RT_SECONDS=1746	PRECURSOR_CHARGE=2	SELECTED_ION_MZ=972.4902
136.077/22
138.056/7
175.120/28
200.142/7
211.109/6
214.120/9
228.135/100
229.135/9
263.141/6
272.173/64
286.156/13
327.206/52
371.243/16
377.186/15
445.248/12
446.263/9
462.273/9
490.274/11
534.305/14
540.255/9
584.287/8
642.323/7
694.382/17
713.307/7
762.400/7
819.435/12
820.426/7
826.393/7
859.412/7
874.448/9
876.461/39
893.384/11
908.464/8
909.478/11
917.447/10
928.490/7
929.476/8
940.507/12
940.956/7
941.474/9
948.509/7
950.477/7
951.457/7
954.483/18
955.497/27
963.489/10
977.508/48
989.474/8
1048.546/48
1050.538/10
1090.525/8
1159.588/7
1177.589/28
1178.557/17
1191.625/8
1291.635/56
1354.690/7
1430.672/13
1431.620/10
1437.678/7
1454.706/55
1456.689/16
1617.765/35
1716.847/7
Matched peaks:
175.12 y1
272.17 y2
371.24 y3
534.31 y4
819.44 y6
876.46 y7
977.51 y8
1048.55 y9
1177.59 y10
1291.64 y11
1454.71 y12
1617.77 y13
1716.85 y14
228.14 b2
327.21 b3
490.27 b4
1159.59 y10-H2O
1437.68 y12-NH3
211.11 b2-NH3
200.14 a2
462.27 a4
963.49 parent-H2O 2+
214.12 internal-NV
263.14 internal-VY
377.19 internal-NVY
136.08 Imm-Y
Candidate peptides: {"INVYYNEATGGK[Succinyl]YVPR": 0.90}
Modified residues: succinylation on K12
Molecular formula: C88H130N22O28
Theoretical neutral mass: 1942.9425 Da
Explained intensity: 65%
Bonds covered: 13 of 15
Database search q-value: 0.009
Source protein: Tubulin beta-4B chain (TUBB4B, P68371)
Organism: Homo sapiens

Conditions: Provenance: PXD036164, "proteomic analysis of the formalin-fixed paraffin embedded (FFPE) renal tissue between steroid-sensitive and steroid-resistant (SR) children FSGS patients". Taxon: Homo sapiens. Sample details: material: kidney biopsy, formalin-fixed paraffin-embedded; clinical group: focal segmental glomerulosclerosis (children). Proteolysis was carried out with trypsin. The peptide ions were fragmented by HCD; the mass spectrometer was Q Exactive HF.